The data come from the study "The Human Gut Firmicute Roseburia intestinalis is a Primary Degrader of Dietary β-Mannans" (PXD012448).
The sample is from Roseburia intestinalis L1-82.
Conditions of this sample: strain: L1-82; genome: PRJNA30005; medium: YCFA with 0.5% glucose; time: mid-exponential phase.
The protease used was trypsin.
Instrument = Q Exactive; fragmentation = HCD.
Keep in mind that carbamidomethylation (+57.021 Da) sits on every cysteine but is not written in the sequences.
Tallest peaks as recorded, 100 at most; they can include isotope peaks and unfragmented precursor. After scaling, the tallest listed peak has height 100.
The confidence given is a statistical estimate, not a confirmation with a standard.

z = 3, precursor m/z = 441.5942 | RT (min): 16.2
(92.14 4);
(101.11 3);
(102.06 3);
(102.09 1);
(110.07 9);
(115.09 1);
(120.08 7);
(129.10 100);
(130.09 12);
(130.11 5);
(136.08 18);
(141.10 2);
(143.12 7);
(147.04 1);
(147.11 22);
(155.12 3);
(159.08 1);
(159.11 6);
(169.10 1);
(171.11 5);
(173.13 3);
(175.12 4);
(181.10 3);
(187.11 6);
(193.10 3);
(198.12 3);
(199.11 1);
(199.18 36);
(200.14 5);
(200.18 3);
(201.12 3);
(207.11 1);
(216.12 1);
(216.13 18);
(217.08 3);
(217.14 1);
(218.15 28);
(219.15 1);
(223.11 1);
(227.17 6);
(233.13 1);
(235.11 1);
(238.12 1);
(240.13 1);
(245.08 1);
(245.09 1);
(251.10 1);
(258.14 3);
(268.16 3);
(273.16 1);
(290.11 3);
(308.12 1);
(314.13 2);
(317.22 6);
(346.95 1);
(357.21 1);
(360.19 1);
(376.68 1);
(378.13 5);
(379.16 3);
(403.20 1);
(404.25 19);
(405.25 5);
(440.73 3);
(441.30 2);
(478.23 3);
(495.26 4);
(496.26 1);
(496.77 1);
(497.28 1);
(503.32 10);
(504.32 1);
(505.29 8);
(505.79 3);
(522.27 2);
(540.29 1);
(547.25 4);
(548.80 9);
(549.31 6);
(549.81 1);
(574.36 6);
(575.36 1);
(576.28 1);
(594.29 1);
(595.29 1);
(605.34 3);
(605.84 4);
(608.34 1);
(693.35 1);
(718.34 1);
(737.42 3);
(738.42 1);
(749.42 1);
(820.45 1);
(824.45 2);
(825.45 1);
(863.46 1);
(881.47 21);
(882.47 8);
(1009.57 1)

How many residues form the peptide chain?
Number of residues: 13.

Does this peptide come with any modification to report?
No modifications to list.

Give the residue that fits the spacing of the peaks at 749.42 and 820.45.
Observed difference: 71.03. Matching residue: alanine (A). Residue mass: 71.04.

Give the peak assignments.
101.11 K immonium, 129.10 y1-H2O, 130.09 y1-NH3, 130.11 y1-H2O iso1, 136.08 Y immonium, 143.12 internal AV-CO, 147.11 y1, 159.11 y3++, 169.10 internal VS-H2O, 171.11 internal AV, 187.11 internal VS, 198.12 internal SK-H2O, 199.18 a2, 200.14 y2-H2O, 200.18 a2 iso1, 201.12 y2-NH3, 207.11 internal YA-CO, 216.13 internal SK, 217.14 internal SK iso1, 218.15 y2, 219.15 y2 iso1, 223.11 internal SY-CO, 227.17 b2, 235.11 internal YA, 240.13 internal AVS-H2O, 251.10 internal SY, 258.14 internal AVS, 273.16 internal SKG, 290.11 internal GSY-H2O, 308.12 internal GSY, 317.22 y3, 357.21 internal AVSV, 360.19 internal SKGS, 379.16 internal GSYA, 404.25 y4, 405.25 y4 iso1, 496.77 y10-NH3++, 497.28 y10-NH3++ iso1, 503.32 y5, 504.32 y5 iso1, 505.29 y10++, 505.79 y10++ iso1, 540.29 y11-NH3++, 548.80 y11++, 549.31 y11++ iso1, 549.81 y11++ iso2, 574.36 y6, 575.36 y6 iso1, 605.34 y12++, 737.42 y7, 738.42 y7 iso1, 749.42 b7, 820.45 b8, 824.45 y8, 825.45 y8 iso1, 863.46 y9-H2O, 881.47 y9, 882.47 y9 iso1, 1009.57 y10

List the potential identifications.
- IISKGSYAVSVAK (confident, 99%)

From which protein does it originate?
short-chain-enoyl-CoA hydratase (crt, C7G753), residues 206 to 218.

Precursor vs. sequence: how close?
Expected m/z 441.5941; deviation +0.2 ppm.

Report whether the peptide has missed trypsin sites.
Yes: after K4 (1 in all).

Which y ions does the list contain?
y1, y2, y3, y4, y5, y6, y7, y8, y9, y10, y11 and y12.